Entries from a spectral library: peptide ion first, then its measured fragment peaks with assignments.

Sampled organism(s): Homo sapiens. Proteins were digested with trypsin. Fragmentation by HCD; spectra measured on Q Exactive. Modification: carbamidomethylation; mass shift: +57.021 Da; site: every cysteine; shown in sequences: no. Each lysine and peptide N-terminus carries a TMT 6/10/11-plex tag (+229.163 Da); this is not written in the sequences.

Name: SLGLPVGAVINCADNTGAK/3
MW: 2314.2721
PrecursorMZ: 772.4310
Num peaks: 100
120.081 1
132.077 3
133.043 3 imm(C(cam))
159.091 1
169.133 6 int(PV-CO)
173.150 1
175.119 3
183.113 2
185.165 2
197.129 3 int(PV)
204.080 2 int(CA-CO)
216.098 2 int(NT)
228.134 6 int(IN)
230.170 21 tag ion
232.075 2 int(CA)
238.082 1
248.181 23
254.150 22 int(PVG)
255.108 2
275.081 7 int(NC)
280.129 1
297.156 2
297.192 2
317.202 4 b(1)
323.171 1
325.187 6 int(PVGA)
327.203 1 int(VIN)
329.091 2
331.125 2 int(DNT)
341.110 1
343.254 1
346.118 2 int(NCA)
347.102 3 int(CAD)
348.725 2
349.226 31
351.166 2
375.272 1
376.276 25 y(1)
384.762 2
388.165 2 int(INC)
396.261 2
398.760 9
402.291 2 a(2)
424.255 3 int(PVGAV)
426.771 1
427.271 30
430.286 6 b(2)
433.297 3
440.177 1
447.313 12 y(2)
461.145 3 int(NCAD)
462.789 9
487.308 28 b(3)
491.283 2
503.333 2
504.334 40 y(3)
512.323 2
569.423 2
572.397 16 a(4)
587.372 3 y(4)-H2O
599.389 5
600.392 100 b(4)
605.382 15 y(4)
674.362 1
674.867 2
675.357 2
694.377 1
697.445 3 b(5)
701.415 4 y(5)-H2O
702.399 6 y(5)-NH3
705.902 1
719.425 17 y(5)
768.519 4 a(6)
796.513 13 b(6)
816.441 3 y(6)-H2O
817.427 5 y(6)-NH3
834.452 14 y(6)
853.535 26 b(7)
887.480 2 y(7)-H2O
888.465 3 y(7)-NH3
896.577 7 a(8)
905.490 12 y(7)
923.570 3
924.572 48 b(8)
995.647 3 a(9)
1023.641 22 b(9)
1047.509 1 y(8)-H2O
1048.495 3 y(8)-NH3
1065.520 6 y(8)
1083.669 2
1136.724 4 b(10)
1144.521 2
1161.549 2 y(9)-H2O
1162.535 5 y(9)-NH3
1179.563 10 y(9)
1190.531 2
1250.765 2 b(11)
1275.623 2 y(10)-NH3
1292.646 4 y(10)
1295.715 5
Assignment confidence: 99%